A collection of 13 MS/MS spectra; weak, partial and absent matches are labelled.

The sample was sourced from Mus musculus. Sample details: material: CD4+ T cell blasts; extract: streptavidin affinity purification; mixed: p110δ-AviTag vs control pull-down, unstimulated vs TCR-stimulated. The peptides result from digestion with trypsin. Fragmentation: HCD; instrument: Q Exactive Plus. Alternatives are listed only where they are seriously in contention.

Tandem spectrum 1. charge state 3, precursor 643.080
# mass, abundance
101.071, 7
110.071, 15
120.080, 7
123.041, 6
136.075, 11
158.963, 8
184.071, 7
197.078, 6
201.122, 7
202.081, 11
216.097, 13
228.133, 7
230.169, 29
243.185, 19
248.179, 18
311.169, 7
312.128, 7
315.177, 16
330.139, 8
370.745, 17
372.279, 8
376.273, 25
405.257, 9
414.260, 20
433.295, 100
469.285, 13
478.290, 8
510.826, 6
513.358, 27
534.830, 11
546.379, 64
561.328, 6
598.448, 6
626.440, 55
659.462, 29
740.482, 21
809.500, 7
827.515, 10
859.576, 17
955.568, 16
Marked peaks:
376.273  y1
433.295  y2
546.379  y3
659.462  y4
859.576  y6
513.358  b2
626.440  b3
740.482  b4
370.745  b4 2+
827.515  b5
414.260  b5 2+
955.568  b6
478.290  b6 2+
534.830  b7 2+
248.179  b2-H2O 2+
809.500  b5-H2O
405.257  b5-H2O 2+
469.285  b6-H2O 2+
372.279  a1
598.448  a3
184.071  int NS-H2O
201.122  int IS
202.081  int NS
216.097  int SQ
228.133  int IN
312.128  int NSQ-H2O
330.139  int NSQ
101.071  imm. Q
230.169  intact tag
Possible peptides:
#1 [+229.1629]-K[+42.0106]LINSQISLLIGK[+229.1629] [high]
Monoisotopic mass: 1926.2283 Da
Bonds covered: 10 of 12
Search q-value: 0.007
Neutral mass: 1926.218 Da
Residues whose order the peaks leave open: K1-L2, S8-L9

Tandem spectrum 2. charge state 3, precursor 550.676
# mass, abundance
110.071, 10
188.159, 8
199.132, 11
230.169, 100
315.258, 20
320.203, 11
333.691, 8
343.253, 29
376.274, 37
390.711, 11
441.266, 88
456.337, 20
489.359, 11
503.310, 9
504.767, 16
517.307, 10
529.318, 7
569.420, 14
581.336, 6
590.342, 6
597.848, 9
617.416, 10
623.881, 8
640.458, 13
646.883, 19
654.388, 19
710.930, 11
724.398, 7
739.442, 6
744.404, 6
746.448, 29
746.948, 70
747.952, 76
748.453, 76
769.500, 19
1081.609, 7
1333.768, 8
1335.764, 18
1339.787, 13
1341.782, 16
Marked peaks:
376.274  y1
489.359  y2
617.416  y3
441.266  y5 2+
1081.609  y7
597.848  y8 2+
654.388  y9 2+
343.253  b1
456.337  b2
569.420  b3
640.458  b4
769.500  b5
315.258  a1
230.169  intact tag
Possible peptides:
#1 [+229.1629]-ILLAELEQLK[+229.1629] with a sodium ion in place of a proton (+21.982 Da) (unlocalised) [high]
Neutral mass: 1649.006 Da

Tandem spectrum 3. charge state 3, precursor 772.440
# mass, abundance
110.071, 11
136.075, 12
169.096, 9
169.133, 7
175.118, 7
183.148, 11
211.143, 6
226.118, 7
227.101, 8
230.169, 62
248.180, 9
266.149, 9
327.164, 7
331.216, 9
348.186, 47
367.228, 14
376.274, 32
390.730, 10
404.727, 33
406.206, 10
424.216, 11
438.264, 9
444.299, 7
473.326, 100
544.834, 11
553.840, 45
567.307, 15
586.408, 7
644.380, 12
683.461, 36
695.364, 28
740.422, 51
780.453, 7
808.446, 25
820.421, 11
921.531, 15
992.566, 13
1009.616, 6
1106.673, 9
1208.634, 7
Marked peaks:
376.274  y1
473.326  y2
586.408  y3
683.461  y4
1009.616  y8
1106.673  y9
553.840  y9 2+
367.228  b1
438.264  b2
567.307  b3
695.364  b4
348.186  b4 2+
808.446  b5
404.727  b5 2+
921.531  b6
992.566  b7
1208.634  b9
544.834  y9-H2O 2+
780.453  a5
169.096  int PA
183.148  int PL-CO
211.143  int PL
226.118  int PAG
227.101  int EP
266.149  int PPA
327.164  int PAGT
424.216  int PPAGT
110.071  imm. H
230.169  intact tag
Possible peptides:
#1 [+229.1629]-HAEQLLASEPPAGTPLPK[+229.1629] selected as M+1 [very high]
Monoisotopic mass: 2313.3098 Da
Bonds covered: 13 of 17
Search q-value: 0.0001
Neutral mass: 2314.298 Da (M+1 peak)
Residues whose order the peaks leave open: S8-E9, P11-T14

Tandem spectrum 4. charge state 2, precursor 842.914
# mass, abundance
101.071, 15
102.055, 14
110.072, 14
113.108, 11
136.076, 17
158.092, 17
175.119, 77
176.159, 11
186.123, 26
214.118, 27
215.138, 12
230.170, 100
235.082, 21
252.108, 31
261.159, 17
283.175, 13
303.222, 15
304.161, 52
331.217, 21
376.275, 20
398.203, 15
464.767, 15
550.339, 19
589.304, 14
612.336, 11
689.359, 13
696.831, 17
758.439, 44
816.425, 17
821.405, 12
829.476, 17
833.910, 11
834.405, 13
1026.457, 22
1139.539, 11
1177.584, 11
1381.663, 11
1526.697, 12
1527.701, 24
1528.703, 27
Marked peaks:
175.119  y1
304.161  y2
331.217  b1
689.359  b5
1026.457  b8
1139.539  b9
1381.663  b11
158.092  y1-NH3
303.222  a1
833.910  prec-H2O 2+
834.405  prec-NH3 2+
102.055  imm. E
230.170  intact tag
Possible peptides:
#1 [+229.1629]-TGTAEM[+31.9898]SSILEER [high]
Monoisotopic mass: 1683.8188 Da
Bonds covered: 6 of 12
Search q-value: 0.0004
Neutral mass: 1683.813 Da
Residues whose order the peaks leave open: G2-E5, M6-S8, L10-E11

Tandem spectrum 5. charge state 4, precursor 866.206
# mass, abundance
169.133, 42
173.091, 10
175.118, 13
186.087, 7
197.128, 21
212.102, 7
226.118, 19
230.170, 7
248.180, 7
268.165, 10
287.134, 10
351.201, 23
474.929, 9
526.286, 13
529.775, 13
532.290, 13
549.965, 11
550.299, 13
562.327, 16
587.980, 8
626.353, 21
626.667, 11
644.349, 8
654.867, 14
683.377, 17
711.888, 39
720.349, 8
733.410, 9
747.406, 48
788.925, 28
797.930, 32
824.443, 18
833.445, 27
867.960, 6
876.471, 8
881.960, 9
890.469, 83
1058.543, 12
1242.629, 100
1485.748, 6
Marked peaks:
175.118  y1
720.349  y6
1058.543  y9
529.775  y9 2+
1242.629  y11
1485.748  y14
562.327  b6 2+
626.353  b7 2+
654.867  b8 2+
683.377  b9 2+
711.888  b10 2+
747.406  b11 2+
797.930  b12 2+
890.469  b14 2+
287.134  y2-NH3
788.925  b12-H2O 2+
824.443  b13-H2O 2+
881.960  b14-NH3 2+
169.133  int PV-CO
173.091  int AT
186.087  int QG
197.128  int PV
212.102  int NP
226.118  int PQ
268.165  int PVA
230.170  intact tag
Possible peptides:
#1 [+229.1629]-K[+229.1629]ASSYQQGGGATANPVATAPSPQLSSEIER selected as M+1 [high]
Monoisotopic mass: 3459.8000 Da
Bonds covered: 13 of 29
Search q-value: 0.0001
Neutral mass: 3460.795 Da (M+1 peak)
Residues whose order the peaks leave open: K1-Q6, A13-N14, P15-V16, A17-A19, P20-S21, P22-L24, S25-E29

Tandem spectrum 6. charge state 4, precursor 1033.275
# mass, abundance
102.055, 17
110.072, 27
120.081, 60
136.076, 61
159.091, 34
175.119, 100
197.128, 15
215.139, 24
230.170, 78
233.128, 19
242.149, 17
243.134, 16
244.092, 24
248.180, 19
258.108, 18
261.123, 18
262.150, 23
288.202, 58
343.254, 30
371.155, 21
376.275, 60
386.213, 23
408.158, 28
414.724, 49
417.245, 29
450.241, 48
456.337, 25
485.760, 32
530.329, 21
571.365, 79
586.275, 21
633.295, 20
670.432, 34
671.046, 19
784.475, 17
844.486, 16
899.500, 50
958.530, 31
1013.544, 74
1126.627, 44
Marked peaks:
175.119  y1
288.202  y2
417.245  y3
530.329  y4
844.486  y7
958.530  y8
343.254  b1
456.337  b2
571.365  b3
670.432  b4
784.475  b5
899.500  b6
1013.544  b7
1126.627  b8
197.128  int TI-H2O
215.139  int TI
233.128  int PY-CO
242.149  int IQ
243.134  int IE
244.092  int EN
258.108  int EQ
261.123  int PY
408.158  int PYM[+15.9949]
102.055  imm. E
136.076  imm. Y
230.170  intact tag
Possible peptides:
#1 [+229.1629]-ILDVNDNIPYM[+15.9949]EQSSYTIEIQENTLNSNLLEIR selected as M+3 [moderate]
Neutral mass: 4129.071 Da (M+3 peak)

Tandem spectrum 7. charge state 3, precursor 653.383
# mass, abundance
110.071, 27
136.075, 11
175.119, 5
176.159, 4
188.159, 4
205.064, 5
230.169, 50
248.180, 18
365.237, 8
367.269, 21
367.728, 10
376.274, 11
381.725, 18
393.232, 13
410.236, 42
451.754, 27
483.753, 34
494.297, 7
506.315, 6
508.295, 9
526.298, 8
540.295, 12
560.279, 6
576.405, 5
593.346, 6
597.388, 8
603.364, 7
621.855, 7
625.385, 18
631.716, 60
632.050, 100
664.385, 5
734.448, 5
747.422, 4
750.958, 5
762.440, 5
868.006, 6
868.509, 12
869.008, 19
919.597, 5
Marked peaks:
376.274  y1
367.269  y2 2+
919.597  y4
393.232  b1
506.315  b2
593.346  b3
664.385  b4
747.422  b5-CH4SO
365.237  a1
631.716  prec-CH4SO 3+
136.075  imm. Y
230.169  intact tag
632.050  prec-CH4SO 3+ isotope
Possible peptides:
#1 [+229.1629]-YLSAM[+15.9949]QVADK[+229.1629]K[+229.1629] selected as M+1 [high]
Monoisotopic mass: 1956.1323 Da
Bonds covered: 7 of 10
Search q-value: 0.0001
Neutral mass: 1957.127 Da (M+1 peak)
Residues whose order the peaks leave open: M5-V7, A8-D9

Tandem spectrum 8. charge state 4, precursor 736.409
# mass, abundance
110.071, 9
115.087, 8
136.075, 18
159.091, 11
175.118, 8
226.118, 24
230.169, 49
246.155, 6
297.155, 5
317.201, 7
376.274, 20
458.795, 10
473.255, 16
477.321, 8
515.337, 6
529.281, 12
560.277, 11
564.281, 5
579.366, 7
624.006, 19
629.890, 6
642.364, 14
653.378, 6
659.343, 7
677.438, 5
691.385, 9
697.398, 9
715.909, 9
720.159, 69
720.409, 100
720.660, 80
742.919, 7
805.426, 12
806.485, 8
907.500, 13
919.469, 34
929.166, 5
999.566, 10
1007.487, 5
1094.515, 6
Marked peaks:
376.274  y1
477.321  y2
677.438  y4
806.485  y5
697.398  y8 2+
317.201  b1
458.795  b4 2+
515.337  b5 2+
579.366  b6 2+
720.159  prec-CH4SO 4+
230.169  intact tag
720.409  prec-CH4SO 4+ isotope
720.660  prec-CH4SO 4+ 2nd isotope
Possible peptides:
#1 [+229.1629]-SLK[+229.1629]ELQEM[+15.9949]DK[+229.1629]DDESLTK[+229.1629] selected as M+1 [high]
Monoisotopic mass: 2940.6137 Da
Bonds covered: 9 of 16
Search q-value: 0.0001
Neutral mass: 2941.607 Da (M+1 peak)
Residues whose order the peaks leave open: L2-E4, E7-D9, K10-D12, S14-L15

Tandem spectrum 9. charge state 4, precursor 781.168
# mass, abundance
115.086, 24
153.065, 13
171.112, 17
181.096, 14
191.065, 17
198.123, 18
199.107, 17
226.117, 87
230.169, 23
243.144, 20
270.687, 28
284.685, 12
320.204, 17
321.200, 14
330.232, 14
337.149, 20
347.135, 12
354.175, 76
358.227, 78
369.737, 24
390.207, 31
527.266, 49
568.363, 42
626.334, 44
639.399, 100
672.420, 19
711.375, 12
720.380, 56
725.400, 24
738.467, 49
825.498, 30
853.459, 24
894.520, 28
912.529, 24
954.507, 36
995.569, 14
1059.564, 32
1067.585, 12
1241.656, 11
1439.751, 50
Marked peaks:
390.207  y4
527.266  y5
626.334  y6
725.400  y7
853.459  y8
954.507  y9
1067.585  y10
1241.656  y12
1439.751  y14
720.380  y14 2+
358.227  b1
568.363  b3
639.399  b4
738.467  b5
825.498  b6
912.529  b7
1059.564  b8
711.375  y14-H2O 2+
894.520  b7-H2O
995.569  b8-CH4SO
330.232  a1
171.112  int AV
181.096  int PT-H2O
198.123  int PQ-CO
199.107  int PT
226.117  int PQ
354.175  int PQQ
230.169  intact tag
Possible peptides:
#1 [+229.1629]-QPIAVSSM[+15.9949]PQQIGVPTSSLTQVVHSAGR selected as M+1 [high]
Monoisotopic mass: 3119.6600 Da
Bonds covered: 16 of 27
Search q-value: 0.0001
Neutral mass: 3120.643 Da (M+1 peak)
Residues whose order the peaks leave open: P2-I3, P9-V14, P15-T16, S25-R28

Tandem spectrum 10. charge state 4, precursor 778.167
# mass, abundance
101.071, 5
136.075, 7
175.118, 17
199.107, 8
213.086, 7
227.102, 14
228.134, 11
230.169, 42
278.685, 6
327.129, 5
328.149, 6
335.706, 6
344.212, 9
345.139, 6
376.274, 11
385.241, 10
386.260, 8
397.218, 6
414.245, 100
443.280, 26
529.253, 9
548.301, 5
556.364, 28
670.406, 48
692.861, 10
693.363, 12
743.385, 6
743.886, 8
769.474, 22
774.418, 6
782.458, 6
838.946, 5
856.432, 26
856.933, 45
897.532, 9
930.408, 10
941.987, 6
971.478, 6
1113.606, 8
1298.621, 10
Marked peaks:
175.118  y1
414.245  y4
930.408  y9
692.861  y11 2+
743.385  y12 2+
856.432  y14 2+
344.212  b1
443.280  b2
556.364  b3
670.406  b4
769.474  b5
897.532  b6
1113.606  b8
397.218  y4-NH3
199.107  int TP
213.086  int DP
227.102  int PE
228.134  int IN
327.129  int QTD-H2O
328.149  int PET
345.139  int QTD
782.458  int PETPK[+229.1629]
101.071  imm. Q
230.169  intact tag
693.363  y11 2+ isotope
743.886  y12 2+ isotope
856.933  y14 2+ isotope
Possible peptides:
#1 [+229.1629]-NVINVQTDLGIPETPK[+229.1629]PSC[+57.0215]GDPAAR selected as M+2 [very high]
Monoisotopic mass: 3106.6487 Da
Bonds covered: 13 of 24
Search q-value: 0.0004
Neutral mass: 3108.639 Da (M+2 peak)
Residues whose order the peaks leave open: T7-D8, L9-I11, P12-E13, P15-K16, P17-D21, P22-A24

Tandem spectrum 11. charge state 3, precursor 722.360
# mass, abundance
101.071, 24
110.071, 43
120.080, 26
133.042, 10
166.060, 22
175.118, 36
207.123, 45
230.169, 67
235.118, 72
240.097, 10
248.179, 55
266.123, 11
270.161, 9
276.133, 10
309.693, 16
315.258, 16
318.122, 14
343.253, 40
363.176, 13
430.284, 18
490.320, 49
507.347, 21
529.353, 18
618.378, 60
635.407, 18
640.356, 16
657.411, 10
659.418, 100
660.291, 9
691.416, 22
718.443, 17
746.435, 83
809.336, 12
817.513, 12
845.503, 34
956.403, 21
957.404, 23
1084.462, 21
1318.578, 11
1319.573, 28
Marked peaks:
175.118  y1
809.336  y6
956.403  y7
1084.462  y8
1318.578  y10
343.253  b1
490.320  b2
618.378  b3
746.435  b4
845.503  b5
318.122  y2-NH3
315.258  a1
718.443  a4
817.513  a5
207.123  int PH-CO
235.118  int PH
266.123  int HQ
276.133  int FQ
363.176  int PHQ
101.071  imm. Q
110.071  imm. H
120.080  imm. F
133.042  imm. C(cam)
230.169  intact tag
957.404  y7 isotope
1319.573  y10 isotope
Possible peptides:
#1 [+229.1629]-LFQQVPHQFC[+57.0215]NTVC[+57.0215]R selected as M+2 [very high]
Monoisotopic mass: 2162.0716 Da
Bonds covered: 9 of 14
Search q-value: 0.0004
Neutral mass: 2164.058 Da (M+2 peak)
Residues whose order the peaks leave open: P6-H7, C10-C14

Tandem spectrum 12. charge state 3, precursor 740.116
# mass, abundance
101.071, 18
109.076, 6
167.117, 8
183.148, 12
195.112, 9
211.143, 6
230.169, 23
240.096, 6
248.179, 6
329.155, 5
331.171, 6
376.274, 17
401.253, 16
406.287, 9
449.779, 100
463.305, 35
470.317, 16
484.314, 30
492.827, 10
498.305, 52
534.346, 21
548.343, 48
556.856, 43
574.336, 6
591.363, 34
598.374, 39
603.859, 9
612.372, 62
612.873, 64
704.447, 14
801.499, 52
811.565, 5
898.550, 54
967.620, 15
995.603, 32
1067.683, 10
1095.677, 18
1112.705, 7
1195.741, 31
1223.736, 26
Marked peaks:
376.274  y1
463.305  y2
591.363  y3
704.447  y4
801.499  y5
401.253  y5 2+
898.550  y6
449.779  y6 2+
995.603  y7
498.305  y7 2+
967.620  b6
484.314  b6 2+
1095.677  b7
548.343  b7 2+
1223.736  b8
612.372  b8 2+
574.336  y3-NH3
603.859  b8-NH3 2+
1067.683  a7
1195.741  a8
167.117  int PP-CO
183.148  int PL-CO
195.112  int PP
211.143  int PL
101.071  imm. Q
230.169  intact tag
612.873  b8 2+ isotope
Possible peptides:
#1 [+229.1629]-VR[+14.0157]INLQQQPPPLQSK[+229.1629] [moderate]
Neutral mass: 2217.326 Da

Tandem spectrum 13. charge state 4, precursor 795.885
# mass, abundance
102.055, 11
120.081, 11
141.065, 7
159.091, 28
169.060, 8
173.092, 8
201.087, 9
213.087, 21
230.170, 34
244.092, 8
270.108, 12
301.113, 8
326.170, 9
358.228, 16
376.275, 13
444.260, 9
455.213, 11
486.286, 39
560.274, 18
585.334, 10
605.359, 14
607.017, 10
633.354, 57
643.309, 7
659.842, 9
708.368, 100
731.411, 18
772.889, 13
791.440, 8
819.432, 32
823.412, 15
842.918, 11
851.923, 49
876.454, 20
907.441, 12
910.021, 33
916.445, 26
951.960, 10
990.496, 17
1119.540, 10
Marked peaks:
376.275  y1
731.411  y4
444.260  y5 2+
659.842  y9 2+
708.368  y10 2+
772.889  y11 2+
823.412  y12 2+
851.923  y13 2+
916.445  y14 2+
951.960  y15 2+
358.228  b1
486.286  b2
633.354  b3
819.432  b4
876.454  b5
990.496  b6
1119.540  b7
842.918  y13-H2O 2+
907.441  y14-H2O 2+
605.359  a3
791.440  a4
173.092  int TA
201.087  int AE
244.092  int NE
301.113  int GNE
102.055  imm. E
120.081  imm. F
159.091  imm. W
230.170  intact tag
Possible peptides:
#1 [+229.1629]-QQFWGNEGTAEGTEPSQSERPEEK[+229.1629] selected as M+1 [very high]
Monoisotopic mass: 3178.5209 Da
Bonds covered: 17 of 23
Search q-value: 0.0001
Neutral mass: 3179.511 Da (M+1 peak)
Residues whose order the peaks leave open: G8-T9, S16-E19, P21-E23